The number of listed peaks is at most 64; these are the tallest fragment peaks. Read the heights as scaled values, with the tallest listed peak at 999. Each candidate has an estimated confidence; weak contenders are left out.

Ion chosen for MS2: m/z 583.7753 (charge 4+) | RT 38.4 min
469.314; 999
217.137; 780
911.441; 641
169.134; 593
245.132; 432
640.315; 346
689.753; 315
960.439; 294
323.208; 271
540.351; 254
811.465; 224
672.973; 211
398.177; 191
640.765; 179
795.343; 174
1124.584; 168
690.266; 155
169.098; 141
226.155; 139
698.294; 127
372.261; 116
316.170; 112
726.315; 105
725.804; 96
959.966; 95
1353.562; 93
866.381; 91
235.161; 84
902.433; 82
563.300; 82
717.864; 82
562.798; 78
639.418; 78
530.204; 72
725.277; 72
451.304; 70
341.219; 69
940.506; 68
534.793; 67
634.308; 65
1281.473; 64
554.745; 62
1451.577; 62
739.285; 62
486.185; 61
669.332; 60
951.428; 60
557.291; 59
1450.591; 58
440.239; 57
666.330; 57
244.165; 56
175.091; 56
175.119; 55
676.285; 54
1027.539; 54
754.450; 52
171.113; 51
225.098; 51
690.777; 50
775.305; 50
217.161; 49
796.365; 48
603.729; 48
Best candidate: IMAPPERDMS(ph)PSEGDVAPPKK
Certainty: very high
Formula: C96H159N26O35PS2; Calculated mass: 2331.0640 Da; Precursor error: +3.5 ppm; Bond coverage: 12 of 20; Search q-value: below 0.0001; Protein match: Capping protein inhibiting regulator of actin like (Cracdl, E9Q3M9); Residues: 561-581; Taxon: Mus musculus; Observed mass: 2331.072 Da
Peak annotations: 169.10 (internal-AP), 171.11 (internal-VA), 217.14 (a2), 226.16 (internal-PK), 235.16 (y4^2+), 245.13 (b2), 316.17 (b3), 323.21 (internal-PPK), 372.26 (y3), 451.30 (y4-H2O), 469.31 (y4), 486.19 (internal-PSEGD), 540.35 (y5), 562.80 (y11^2+), 563.30 (y11^2+ M+1), 639.42 (y6), 672.97 (y18^3+), 754.45 (y7), 811.47 (y8), 911.44 (y17-H3PO4^2+), 940.51 (y9), 951.43 (y17-H2O^2+), 959.97 (y18-H3PO4^2+), 960.44 (y17^2+), 1027.54 (y10), 1124.58 (y11)

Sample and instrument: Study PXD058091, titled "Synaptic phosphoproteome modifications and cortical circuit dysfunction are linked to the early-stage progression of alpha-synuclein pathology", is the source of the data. The biological material was derived from Mus musculus. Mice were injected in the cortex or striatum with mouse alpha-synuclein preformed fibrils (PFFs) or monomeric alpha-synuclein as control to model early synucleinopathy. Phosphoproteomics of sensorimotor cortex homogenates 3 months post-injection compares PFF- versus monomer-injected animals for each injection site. Experimental condition: strain: C57; material: sensorimotor cortex homogenate; treatment: monomeric alpha-synuclein (control); time: 3 months post-injection; extract: phosphopeptide enrichment (PolyMAC). Peptides were generated by digestion with trypsin. Note that the data were acquired on Orbitrap Fusion Lumos with HCD fragmentation.